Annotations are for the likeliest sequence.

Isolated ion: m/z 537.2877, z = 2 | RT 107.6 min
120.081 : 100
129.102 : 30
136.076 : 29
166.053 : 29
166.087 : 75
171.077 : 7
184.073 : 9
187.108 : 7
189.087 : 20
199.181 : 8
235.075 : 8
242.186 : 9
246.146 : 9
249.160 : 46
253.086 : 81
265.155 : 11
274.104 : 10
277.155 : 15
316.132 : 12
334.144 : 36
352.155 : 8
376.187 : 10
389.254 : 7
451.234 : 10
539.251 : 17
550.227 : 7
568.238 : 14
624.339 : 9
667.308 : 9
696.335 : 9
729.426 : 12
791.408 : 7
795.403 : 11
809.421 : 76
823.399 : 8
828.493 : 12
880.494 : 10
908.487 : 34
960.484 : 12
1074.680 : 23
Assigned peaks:
y_1 +F: 166.09
y_2 +V: 265.16
y_8: 960.48
b_2 +IK: 242.19
b_3 +F: 389.25
b_7: 809.42
b_8 +V: 908.49
y_6-H2O: 667.31
b_7-H2O: 791.41
a_8: 880.49
internal-TGD: 274.10
imm F: 120.08
Best match: IKFFTGDVF
How sure: firm, 99%
Precursor mass error: +1.4 ppm
Share of listed intensity explained: 42%
Measured neutral mass: 1072.561 Da
Order taken from the database: F4-D7

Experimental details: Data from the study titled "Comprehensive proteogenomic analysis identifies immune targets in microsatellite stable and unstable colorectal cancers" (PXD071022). Sample origin: Homo sapiens. Conditions of this sample: material: primary tumor tissue (colon); clinical group: colorectal adenocarcinoma; extract: HLA class I peptides (W6/32 immunoprecipitation). The peptides went into the measurement without being digested by a protease. Instrument | Orbitrap Ascend.